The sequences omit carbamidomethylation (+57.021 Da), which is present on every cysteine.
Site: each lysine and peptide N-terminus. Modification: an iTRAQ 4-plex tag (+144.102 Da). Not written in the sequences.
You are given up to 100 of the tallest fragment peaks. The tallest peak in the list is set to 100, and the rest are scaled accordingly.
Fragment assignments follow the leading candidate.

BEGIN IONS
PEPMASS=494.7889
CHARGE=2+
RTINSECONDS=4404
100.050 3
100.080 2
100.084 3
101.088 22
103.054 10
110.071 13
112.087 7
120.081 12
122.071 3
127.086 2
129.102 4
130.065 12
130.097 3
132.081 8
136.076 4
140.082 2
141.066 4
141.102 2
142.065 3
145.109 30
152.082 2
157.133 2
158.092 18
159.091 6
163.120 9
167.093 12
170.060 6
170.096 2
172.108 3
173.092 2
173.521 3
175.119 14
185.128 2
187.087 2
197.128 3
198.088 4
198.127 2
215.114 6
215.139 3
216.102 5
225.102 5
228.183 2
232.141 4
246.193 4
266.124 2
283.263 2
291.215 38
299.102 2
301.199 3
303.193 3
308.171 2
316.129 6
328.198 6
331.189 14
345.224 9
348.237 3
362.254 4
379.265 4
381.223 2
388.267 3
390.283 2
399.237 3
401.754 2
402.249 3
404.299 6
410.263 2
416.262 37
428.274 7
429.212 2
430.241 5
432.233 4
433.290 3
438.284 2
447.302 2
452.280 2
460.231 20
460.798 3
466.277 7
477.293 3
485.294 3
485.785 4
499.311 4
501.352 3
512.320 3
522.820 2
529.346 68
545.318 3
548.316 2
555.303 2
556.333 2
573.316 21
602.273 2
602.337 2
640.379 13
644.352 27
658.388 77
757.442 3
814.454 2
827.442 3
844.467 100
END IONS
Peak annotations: y1 +R at 175.12, y2 +G at 232.14, y3 +L at 345.22, y4 +A at 416.26, y5 +L at 529.35, y6 +E at 658.39, b1 +W at 331.19, b2 +E at 460.23, b3 +L at 573.32, b4 +A at 644.35, b5 +L at 757.44, b6 +G at 814.45, y1-NH3 at 158.09, y2-NH3 at 215.11, y3-NH3 at 328.20, y4-NH3 at 399.24, y5-NH3 at 512.32, y6-H2O at 640.38, b3-H2O at 555.30, a1 at 303.19, a2 at 432.23, a3 at 545.32, prec-H2O++ at 485.79, internal LA-CO at 157.13, internal LA at 185.13, Imm-R-NH3 at 112.09, Imm-W at 159.09, intact tag at 145.11
ID: WELALGR, 0.99
Modifications: only the fixed ones
Chemical formula: C43[13C]3H73N12[15N]O11
Bond coverage: 6 of 6
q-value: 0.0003

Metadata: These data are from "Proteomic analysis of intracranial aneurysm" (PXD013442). Organism of origin: Homo sapiens. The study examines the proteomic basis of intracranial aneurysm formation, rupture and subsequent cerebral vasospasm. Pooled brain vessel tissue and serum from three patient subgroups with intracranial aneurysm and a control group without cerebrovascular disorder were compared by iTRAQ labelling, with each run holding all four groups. The protein sample was treated with trypsin for digestion. The measurements used LTQ Orbitrap as the mass spectrometer and HCD for fragmentation.